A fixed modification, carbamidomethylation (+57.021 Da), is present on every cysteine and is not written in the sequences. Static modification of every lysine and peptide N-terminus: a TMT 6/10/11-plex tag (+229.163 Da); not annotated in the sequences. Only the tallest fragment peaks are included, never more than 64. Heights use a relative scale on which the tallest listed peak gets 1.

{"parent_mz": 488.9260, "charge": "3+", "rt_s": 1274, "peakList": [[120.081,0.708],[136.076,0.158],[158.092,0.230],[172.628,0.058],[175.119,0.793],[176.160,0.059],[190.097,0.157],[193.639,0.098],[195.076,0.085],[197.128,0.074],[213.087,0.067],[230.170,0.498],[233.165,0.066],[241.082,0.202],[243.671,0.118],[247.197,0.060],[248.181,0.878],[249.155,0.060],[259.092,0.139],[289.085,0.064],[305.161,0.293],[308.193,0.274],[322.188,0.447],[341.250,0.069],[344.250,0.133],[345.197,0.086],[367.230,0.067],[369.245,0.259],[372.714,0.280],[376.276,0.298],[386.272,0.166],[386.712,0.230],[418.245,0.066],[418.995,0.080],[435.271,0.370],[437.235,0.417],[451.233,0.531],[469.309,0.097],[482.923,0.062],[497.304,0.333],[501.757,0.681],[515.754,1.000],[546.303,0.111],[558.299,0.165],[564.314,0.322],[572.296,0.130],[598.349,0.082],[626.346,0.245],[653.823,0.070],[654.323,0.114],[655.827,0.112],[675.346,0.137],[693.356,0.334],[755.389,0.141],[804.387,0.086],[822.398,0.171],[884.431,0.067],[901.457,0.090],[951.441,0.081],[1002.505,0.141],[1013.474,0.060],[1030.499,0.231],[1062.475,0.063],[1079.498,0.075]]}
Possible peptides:
- RQEEEELFR (prob. 99%)
Modifications: only the fixed ones
Molecular formula: C60[13C]4H102N17[15N]O21
Precursor mass error: -0.7 ppm
Organism: Rattus norvegicus
Precursor neutral mass: 1463.756 Da
Fragment matches: 120.081 -> F immonium, 158.092 -> y1-NH3+, 175.119 -> y1+, 193.639 -> b1++, 230.170 -> whole tag, 241.082 -> int EE-H2O, 249.155 -> b2-NH3++, 259.092 -> int EE, 305.161 -> y2-NH3+, 322.188 -> y2+, 386.272 -> b1+, 386.712 -> b4++, 418.245 -> y3-NH3+, 435.271 -> y3+, 451.233 -> b5++, 482.923 -> p-H2O+++, 497.304 -> b2-NH3+, 515.754 -> b6++, 546.303 -> y4-H2O+, 564.314 -> y4+, 572.296 -> b7++, 626.346 -> b3-NH3+, 675.346 -> y5-H2O+, 693.356 -> y5+, 755.389 -> b4-NH3+, 804.387 -> y6-H2O+, 822.398 -> y6+, 884.431 -> b5-NH3+, 901.457 -> b5+, 951.441 -> y7+, 1002.505 -> a6+, 1013.474 -> b6-NH3+, 1030.499 -> b6+, 1062.475 -> y8-NH3+, 1079.498 -> y8+

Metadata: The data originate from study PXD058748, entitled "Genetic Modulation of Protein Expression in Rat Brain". Species: Rattus norvegicus. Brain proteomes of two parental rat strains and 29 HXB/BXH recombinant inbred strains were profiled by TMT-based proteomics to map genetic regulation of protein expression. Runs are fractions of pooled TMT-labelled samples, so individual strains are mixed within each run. The sample: material: whole brain. The proteins underwent trypsin digestion. The mass spectrometer used was Orbitrap Fusion, with HCD as the fragmentation method.